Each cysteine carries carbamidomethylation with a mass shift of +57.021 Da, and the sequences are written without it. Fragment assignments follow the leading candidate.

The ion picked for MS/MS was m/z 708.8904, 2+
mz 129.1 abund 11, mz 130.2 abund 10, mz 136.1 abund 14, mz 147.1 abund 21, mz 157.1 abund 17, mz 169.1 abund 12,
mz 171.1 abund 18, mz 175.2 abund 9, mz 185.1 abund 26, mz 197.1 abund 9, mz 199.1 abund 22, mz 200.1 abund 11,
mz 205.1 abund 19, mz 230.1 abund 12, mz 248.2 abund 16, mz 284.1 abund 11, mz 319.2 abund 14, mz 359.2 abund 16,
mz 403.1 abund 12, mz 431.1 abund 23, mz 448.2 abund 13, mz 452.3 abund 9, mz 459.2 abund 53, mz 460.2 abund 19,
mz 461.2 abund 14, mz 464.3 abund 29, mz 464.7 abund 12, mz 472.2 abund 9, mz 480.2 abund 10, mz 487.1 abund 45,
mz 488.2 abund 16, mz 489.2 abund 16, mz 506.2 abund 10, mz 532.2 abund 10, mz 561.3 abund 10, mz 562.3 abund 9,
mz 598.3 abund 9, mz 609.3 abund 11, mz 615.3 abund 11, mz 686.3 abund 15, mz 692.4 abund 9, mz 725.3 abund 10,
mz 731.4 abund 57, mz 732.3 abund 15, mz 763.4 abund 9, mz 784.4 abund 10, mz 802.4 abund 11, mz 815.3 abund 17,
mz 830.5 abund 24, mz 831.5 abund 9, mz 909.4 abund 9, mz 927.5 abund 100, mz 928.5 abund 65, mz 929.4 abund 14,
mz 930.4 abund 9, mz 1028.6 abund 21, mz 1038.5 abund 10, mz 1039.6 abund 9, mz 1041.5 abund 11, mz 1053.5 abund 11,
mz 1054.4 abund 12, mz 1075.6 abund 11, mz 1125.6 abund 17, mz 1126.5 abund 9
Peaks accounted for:
y1 +K	147.1
y3 +TA	319.2
y4 +E	448.2
y5 +L	561.3
y7 +GL	731.4
y8 +V	830.5
y9 +P	927.5
y9^2	464.3
y10 +T	1028.6
y11 +P	1125.6
b2 +FG	205.1
b7	686.3
y1-18	129.1
b5-18	472.2
b8-18	725.3
y7+i	732.3
y8+i	831.5
y9+i	928.5
y11+i	1126.5
Candidates, best first:
* FGSPTPVGLLETAK - near certain, 99%
Precursor mass error: +0.2 ppm | Matched intensity: 42% | Backbone bonds with an ion: 10 of 13 | Protein: Sulfatase-modifying factor enzyme domain-containing protein (Tery_0090, Q11A78)

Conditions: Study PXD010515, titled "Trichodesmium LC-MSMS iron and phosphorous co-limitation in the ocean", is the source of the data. organism=Trichodesmium erythraeum IMS101. Sample details: strain: IMS101. Proteins were subjected to digestion with trypsin. Tandem mass spectra were obtained on Orbitrap Fusion. Fragment m/z values are accurate only to about 0.5.